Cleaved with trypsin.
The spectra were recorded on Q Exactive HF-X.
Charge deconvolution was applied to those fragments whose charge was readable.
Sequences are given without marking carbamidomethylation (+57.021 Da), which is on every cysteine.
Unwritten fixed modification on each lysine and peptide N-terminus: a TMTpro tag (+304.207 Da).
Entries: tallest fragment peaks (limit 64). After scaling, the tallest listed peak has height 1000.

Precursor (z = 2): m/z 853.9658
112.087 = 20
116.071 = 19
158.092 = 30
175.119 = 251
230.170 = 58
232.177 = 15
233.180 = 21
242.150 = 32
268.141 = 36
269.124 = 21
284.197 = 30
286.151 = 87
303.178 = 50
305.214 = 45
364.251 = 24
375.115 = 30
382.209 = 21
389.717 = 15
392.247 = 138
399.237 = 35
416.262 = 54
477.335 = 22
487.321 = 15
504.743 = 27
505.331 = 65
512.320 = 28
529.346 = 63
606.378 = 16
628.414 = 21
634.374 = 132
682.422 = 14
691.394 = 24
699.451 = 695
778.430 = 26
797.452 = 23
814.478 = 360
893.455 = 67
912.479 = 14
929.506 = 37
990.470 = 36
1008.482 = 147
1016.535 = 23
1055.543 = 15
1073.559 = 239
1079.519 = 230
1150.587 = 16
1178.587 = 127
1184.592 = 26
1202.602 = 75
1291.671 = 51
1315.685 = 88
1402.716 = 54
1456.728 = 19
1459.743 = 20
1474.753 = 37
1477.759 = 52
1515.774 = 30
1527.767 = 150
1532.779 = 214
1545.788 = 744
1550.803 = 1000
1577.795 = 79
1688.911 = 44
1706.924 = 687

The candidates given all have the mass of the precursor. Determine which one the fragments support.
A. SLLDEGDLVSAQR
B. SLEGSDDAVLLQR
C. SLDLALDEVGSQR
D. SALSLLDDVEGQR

SLEGSDDAVLLQR, listed as B.

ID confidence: almost certain
Matched peaks: 112.087 imm R-NH3, 158.092 y1-NH3, 175.119 y1, 242.150 internal LQ, 284.197 internal AVL, 286.151 y2-NH3, 303.178 y2, 305.214 whole tag, 364.251 a1, 375.115 internal GSDD, 392.247 b1, 399.237 y3-NH3, 416.262 y3, 477.335 a2, 487.321 b2-H2O, 505.331 b2, 512.320 y4-NH3, 529.346 y4, 606.378 a3, 628.414 y5, 634.374 b3, 682.422 y6-NH3, 691.394 b4, 699.451 y6, 778.430 b5, 797.452 y7-NH3, 814.478 y7, 893.455 b6, 912.479 y8-NH3, 929.506 y8, 990.470 b7-H2O, 1008.482 b7, 1016.535 y9, 1055.543 y10-H2O, 1073.559 y10, 1079.519 b8, 1150.587 a9, 1178.587 b9, 1184.592 y11-H2O, 1202.602 y11, 1291.671 b10, 1315.685 y12, 1515.774 b12-NH3, 1706.924 p